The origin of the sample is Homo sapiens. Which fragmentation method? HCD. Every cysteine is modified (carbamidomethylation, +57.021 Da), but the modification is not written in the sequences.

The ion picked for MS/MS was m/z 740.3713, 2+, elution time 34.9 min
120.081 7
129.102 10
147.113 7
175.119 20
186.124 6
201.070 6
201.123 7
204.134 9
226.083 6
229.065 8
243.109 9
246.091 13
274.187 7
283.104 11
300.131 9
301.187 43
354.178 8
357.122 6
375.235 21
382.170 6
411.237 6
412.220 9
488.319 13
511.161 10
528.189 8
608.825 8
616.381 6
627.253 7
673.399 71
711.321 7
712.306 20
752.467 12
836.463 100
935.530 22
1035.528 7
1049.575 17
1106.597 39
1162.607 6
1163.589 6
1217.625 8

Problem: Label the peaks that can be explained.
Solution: 175.12 is y1 +R; 274.19 is y2 +V; 375.24 is y3 +T; 488.32 is y4 +I; 616.38 is y5 +Q; 673.40 is y6 +G; 836.46 is y7 +Y; 935.53 is y8 +V; 1049.58 is y9 +N; 1106.60 is y10 +G; 246.09 is b2 +MN; 1217.63 is y11-17; 608.83 is y11-18^2+; 229.07 is b2-17; 357.12 is b3-17; 528.19 is b5-17; 627.25 is b6-17; 201.12 is internal TV; 243.11 is internal NQ; 300.13 is internal NQG

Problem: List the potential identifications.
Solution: MNQGNVYGQITVR
Estimated confidence: 99%
Other candidates: none close

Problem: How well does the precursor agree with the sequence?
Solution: With a calculated m/z of 740.3723, the error comes to -1.3 ppm.